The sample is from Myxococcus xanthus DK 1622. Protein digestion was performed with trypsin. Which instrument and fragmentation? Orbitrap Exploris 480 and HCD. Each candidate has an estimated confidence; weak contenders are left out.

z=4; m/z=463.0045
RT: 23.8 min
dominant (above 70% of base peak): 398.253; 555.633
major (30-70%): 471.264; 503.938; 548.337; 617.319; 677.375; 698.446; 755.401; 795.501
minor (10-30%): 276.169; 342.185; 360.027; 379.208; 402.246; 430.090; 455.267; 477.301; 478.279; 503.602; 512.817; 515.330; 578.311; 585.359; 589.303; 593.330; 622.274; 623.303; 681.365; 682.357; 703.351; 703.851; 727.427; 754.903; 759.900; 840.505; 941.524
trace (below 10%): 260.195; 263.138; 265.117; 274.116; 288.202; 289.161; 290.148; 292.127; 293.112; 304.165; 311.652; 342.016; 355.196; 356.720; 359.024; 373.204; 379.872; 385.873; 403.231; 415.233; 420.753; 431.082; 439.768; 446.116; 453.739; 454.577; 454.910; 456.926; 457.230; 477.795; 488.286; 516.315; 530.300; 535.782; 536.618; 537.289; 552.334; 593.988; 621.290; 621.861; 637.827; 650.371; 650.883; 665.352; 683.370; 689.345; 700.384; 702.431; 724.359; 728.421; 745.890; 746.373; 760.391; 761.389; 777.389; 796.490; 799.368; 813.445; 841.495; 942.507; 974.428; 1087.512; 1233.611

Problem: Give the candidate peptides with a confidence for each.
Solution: ALGVFKYEPAREPMLK (firm)

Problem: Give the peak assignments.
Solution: y2 +LK (260.195); y8 (941.524); y8++ (471.264); y9++ +E (535.782); y10 +Y (1233.611); y10++ (617.319); y12++ +FK (754.903); y12+++ (503.602); y13+++ +V (536.618); y14+++ +G (555.633); y15+++ +L (593.330); b5 (488.286); b12++ (681.365); b12+++ (454.577); y12-H2O++ (745.890); y12-NH3++ (746.373); int. GVF (304.165); int. PML (342.185); b12+++ isotope (454.910); y12+++ isotope (503.938); y12++ isotope (755.401)